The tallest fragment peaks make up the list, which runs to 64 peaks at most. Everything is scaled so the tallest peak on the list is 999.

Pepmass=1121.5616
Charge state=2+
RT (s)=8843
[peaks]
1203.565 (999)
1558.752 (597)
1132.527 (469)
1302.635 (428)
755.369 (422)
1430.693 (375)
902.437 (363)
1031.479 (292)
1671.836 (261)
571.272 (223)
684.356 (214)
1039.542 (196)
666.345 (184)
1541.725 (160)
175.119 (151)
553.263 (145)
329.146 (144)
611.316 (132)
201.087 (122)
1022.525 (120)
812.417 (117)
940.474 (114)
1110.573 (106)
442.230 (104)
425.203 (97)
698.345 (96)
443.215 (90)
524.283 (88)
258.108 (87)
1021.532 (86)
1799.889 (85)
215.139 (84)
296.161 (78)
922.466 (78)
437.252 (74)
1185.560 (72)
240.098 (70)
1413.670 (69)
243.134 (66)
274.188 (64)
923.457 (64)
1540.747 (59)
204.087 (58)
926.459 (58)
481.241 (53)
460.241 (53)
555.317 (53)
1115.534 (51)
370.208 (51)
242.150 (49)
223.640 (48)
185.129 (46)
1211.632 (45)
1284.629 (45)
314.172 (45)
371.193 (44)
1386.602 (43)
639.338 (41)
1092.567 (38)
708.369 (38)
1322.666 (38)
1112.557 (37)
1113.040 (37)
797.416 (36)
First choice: ELAQ[+0.9840]QIQQVATEFGSSSYVR [confident]
Modified residues: deamidation on Q4; Bonds covered: 18 of 19
What each peak is:
ion	m/z
y1	175.119
int(LA)	185.129
int(AQ[+0.9840])	201.087
a2	215.139
int(QI)	242.150
b2	243.134
int(Q[+0.9840]Q)	258.108
y2	274.188
b3-H2O	296.161
b3	314.172
int(AQ[+0.9840]Q)	329.146
int(QIQ)	370.208
int(Q[+0.9840]QI)	371.193
b4-H2O	425.203
y3	437.252
int(LAQ[+0.9840]Q)	442.230
b4	443.215
y4	524.283
b5-H2O	553.263
b5	571.272
y5	611.316
b6-H2O	666.345
b6	684.356
y6	698.345
y7	755.369
b7	812.417
y8	902.437
b8-H2O	922.466
b8	940.474
b9-H2O	1021.532
b9-NH3	1022.525
y9	1031.479
b9	1039.542
b10-H2O	1092.567
b10	1110.573
prec-H2O^2	1112.557
prec-NH3^2	1113.040
y10	1132.527
y11-H2O	1185.560
y11	1203.565
b11	1211.632
y12-H2O	1284.629
y12	1302.635
b12-H2O	1322.666
y13-NH3	1413.670
y13	1430.693
y14-H2O	1540.747
y14-NH3	1541.725
y14	1558.752
y15	1671.836
y16	1799.889

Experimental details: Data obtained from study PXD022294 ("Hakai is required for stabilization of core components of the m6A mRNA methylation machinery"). The sample was obtained from Drosophila melanogaster. The sample: strain: S2R+; material: cells; silac mix: Hakai knockdown (heavy) vs lacZ control knockdown (light), forward. Proteins were proteolysed with trypsin. These are HCD spectra acquired on Q Exactive Plus.